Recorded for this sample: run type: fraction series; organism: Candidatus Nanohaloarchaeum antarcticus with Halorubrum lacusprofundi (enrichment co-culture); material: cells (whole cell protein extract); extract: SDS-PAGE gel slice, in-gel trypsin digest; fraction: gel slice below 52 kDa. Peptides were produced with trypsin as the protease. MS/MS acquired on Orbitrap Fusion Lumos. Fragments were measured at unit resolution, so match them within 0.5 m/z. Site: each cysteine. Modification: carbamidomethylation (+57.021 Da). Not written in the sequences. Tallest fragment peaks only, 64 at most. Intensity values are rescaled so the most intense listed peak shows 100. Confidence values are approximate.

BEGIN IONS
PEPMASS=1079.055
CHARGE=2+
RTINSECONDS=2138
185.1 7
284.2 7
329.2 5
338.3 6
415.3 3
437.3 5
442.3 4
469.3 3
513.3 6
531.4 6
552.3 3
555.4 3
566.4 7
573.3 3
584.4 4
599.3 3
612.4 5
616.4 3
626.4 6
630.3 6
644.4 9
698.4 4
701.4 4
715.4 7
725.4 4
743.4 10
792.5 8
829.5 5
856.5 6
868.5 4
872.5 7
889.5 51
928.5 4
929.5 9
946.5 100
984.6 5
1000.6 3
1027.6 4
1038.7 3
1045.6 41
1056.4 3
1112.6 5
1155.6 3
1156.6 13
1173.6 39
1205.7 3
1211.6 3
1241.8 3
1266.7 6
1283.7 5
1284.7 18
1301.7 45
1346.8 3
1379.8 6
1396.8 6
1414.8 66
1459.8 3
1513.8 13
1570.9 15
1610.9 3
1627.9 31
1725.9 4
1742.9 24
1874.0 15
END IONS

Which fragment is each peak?
y2 = 338.3; y3 = 437.3; y4 = 566.4; y6 = 792.5; y7 = 889.5; y8 = 946.5; y9 = 1045.6; y10 = 1173.6; y11 = 1301.7; y12 = 1414.8; y13 = 1513.8; y14 = 1570.9; y15 = 1627.9; y16 = 1742.9; y17 = 1874.0; b2 = 185.1; b3 = 284.2; b4 = 415.3; b7 = 644.4; b8 = 743.4; b9 = 856.5; b10 = 984.6; b11 = 1112.6; b12 = 1211.6; y8-NH3 = 929.5; y9-H2O = 1027.6; y10-H2O = 1155.6; y10-NH3 = 1156.6; y11-H2O = 1283.7; y11-NH3 = 1284.7; y12-H2O = 1396.8; y15-NH3 = 1610.9; y16-NH3 = 1725.9; b5-NH3 = 513.3; b7-H2O = 626.4; b8-H2O = 725.4; a7 = 616.4; a8 = 715.4

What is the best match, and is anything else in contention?
IAVMDGGVLQQVGPPEEVYR (high, 99%)

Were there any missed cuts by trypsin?
The peptide contains none.

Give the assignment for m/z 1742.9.
The peak at m/z 1742.9 is assigned to y16, which represents the last 16 residues (DGGVLQQVGPPEEVYR), charge 1+.

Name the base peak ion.
That's y8 at m/z 946.5, in other words the last 8 residues (GPPEEVYR), charge 1+.

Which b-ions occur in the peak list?
b2, b3, b4, b7, b8, b9, b10, b11 and b12.